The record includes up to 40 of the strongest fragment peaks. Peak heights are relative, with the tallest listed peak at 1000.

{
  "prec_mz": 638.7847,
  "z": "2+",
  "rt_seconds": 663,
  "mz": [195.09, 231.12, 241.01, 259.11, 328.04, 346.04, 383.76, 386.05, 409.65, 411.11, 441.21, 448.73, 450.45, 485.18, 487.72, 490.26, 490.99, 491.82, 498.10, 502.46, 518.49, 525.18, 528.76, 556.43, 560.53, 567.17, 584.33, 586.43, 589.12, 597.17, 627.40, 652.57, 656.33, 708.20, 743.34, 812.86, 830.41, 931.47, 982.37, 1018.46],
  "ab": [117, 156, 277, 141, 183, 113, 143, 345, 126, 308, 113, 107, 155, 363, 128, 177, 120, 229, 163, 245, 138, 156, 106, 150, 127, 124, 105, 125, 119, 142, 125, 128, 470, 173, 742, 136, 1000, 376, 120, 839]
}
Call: EESTSSGNVSNR(+10) [near certain, 99%]
Share of listed intensity explained: 55%
Bonds covered: 7 of 11
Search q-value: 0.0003
Protein match: Transcription elongation factor A protein 1 (TCEA1, P23193)
Protein positions: 105-116
Species: Homo sapiens
Neutral mass: 1275.555 Da
Residues the ladder does not order: G7-N8, S10-R12
Fragment assignments: 830.41 y(8); 1018.46 y(10); 743.34 y(7); 656.33 y(6); 931.47 y(9); 485.18 y(4); 386.05 y(3); 241.01 b(2)-H2O; 328.04 b(3)-H2O; 231.12 a(2); 259.11 b(2); 346.04 b(3)

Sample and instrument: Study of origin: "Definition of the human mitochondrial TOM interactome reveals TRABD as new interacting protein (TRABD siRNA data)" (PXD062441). This one is from Homo sapiens. Sample conditions: strain: HEK293 Flp-In T-REx; material: whole cell lysate; medium: SILAC DMEM high glucose with 10% dialyzed FBS; time: 72 h after siRNA transfection; silac mix: TRABD siRNA versus non-targeting siRNA. Proteins were cut into peptides with trypsin. Mass spectrometer Orbitrap Ascend, fragmentation HCD. The fragment scans are low resolution (about ±0.5 m/z).